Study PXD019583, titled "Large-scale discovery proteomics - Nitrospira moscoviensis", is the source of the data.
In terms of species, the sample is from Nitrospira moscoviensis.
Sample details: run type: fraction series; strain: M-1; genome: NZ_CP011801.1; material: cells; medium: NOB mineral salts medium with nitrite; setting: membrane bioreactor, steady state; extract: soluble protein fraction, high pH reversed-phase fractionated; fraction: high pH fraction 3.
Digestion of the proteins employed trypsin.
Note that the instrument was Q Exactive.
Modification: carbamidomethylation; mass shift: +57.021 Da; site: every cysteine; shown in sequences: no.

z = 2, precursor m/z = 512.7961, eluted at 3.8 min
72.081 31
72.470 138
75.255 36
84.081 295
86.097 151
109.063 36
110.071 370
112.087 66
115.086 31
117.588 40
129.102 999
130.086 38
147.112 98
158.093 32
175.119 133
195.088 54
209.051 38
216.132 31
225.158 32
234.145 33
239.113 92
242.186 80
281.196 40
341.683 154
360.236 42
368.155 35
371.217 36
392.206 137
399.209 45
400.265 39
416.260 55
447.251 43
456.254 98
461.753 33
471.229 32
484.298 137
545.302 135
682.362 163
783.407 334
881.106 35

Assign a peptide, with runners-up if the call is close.
1) LKTHEQLR (confidence 99%)

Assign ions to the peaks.
175.119 -> y1, 416.260 -> y3, 545.302 -> y4, 682.362 -> y5, 341.683 -> y5^2+, 783.407 -> y6, 392.206 -> y6^2+, 456.254 -> y7^2+, 242.186 -> b2, 158.093 -> y1-17, 447.251 -> y7-18^2+, 225.158 -> b2-17, 239.113 -> internal-TH, 368.155 -> internal-THE, 84.081 -> imm. K-17, 86.097 -> imm. L/I, 110.071 -> imm. H, 112.087 -> imm. R-17

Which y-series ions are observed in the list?
y1, y3, y4, y5, y6 and y7.